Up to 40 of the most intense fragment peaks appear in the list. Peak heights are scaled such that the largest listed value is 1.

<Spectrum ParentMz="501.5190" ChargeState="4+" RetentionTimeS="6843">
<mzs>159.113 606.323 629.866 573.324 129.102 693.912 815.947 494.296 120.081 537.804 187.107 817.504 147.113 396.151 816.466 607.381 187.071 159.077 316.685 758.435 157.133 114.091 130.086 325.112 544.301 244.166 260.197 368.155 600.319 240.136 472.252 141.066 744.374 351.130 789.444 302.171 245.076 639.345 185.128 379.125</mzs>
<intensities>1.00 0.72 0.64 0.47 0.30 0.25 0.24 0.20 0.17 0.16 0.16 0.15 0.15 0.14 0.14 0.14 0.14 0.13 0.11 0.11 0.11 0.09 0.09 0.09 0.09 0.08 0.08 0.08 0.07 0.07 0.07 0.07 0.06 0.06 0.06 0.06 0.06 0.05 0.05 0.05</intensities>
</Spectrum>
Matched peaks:
F immonium: 120.081
internal AS-H2O: 141.066
internal LA-CO: 157.133
internal AS: 159.077
a2+: 159.113
internal LA: 185.128
internal GE: 187.071
b2+: 187.107
internal ED: 245.076
y5++: 316.685
y9++: 537.804
y14+++: 544.301
y10++: 573.324
y16+++: 606.323
y11++: 629.866
y17+++: 639.345
y12++: 693.912
y6-NH3+: 744.374
y13++: 758.435
y14++: 815.947
Matches:
#1 SVGEDEKLASLLEGRFPR, probability 99%
Calculated monoisotopic mass: 2002.0484 Da | Precursor error: -0.7 ppm | Bonds covered: 9 of 17 | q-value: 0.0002 | From protein: SH3 and multiple ankyrin repeat domains protein 3 (Shank3, Q4ACU6) | Stretches of unproven order: G3-E4, S10-E13, G14-R18

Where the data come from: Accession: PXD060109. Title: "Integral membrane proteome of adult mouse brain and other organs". The sample was prepared from Mus musculus. Conditions of this sample: genotype: wild type; material: forebrain; extract: integral membrane fraction (carbonate-extracted); time: adult. Enzymatic digestion was performed using trypsin.